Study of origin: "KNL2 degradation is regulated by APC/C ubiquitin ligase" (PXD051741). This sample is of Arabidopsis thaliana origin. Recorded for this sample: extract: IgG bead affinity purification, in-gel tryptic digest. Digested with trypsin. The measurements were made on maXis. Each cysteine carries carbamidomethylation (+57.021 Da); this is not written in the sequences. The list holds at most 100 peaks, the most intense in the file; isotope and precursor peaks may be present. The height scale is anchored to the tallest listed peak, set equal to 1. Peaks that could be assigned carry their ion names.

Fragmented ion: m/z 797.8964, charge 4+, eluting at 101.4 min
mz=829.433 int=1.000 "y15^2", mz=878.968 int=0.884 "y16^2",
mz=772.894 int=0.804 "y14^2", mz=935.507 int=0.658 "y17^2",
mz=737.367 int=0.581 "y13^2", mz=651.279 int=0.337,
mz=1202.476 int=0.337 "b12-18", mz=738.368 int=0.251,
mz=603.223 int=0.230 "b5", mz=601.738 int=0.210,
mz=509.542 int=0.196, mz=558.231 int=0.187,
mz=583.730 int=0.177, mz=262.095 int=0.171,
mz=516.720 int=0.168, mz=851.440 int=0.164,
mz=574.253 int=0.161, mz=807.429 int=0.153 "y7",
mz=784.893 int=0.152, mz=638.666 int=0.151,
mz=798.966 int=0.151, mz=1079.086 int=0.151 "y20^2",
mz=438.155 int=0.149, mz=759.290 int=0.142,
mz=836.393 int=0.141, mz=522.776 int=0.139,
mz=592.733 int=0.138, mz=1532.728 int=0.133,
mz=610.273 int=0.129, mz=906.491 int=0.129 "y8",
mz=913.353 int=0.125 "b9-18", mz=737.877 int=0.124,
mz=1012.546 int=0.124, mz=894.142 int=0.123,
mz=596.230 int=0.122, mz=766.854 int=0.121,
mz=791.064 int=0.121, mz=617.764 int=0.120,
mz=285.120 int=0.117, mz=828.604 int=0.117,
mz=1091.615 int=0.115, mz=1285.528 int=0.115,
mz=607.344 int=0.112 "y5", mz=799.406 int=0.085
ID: TQDEEVGDGTTSVIVLAGEMLHVAEAFLEK
Confidence in the match: fairly confident, 90%
Modified residues: none; Theoretical neutral mass: 3187.5595 Da; Cleavages seen: 10 of 29; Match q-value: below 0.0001; Precursor neutral mass: 3187.556 Da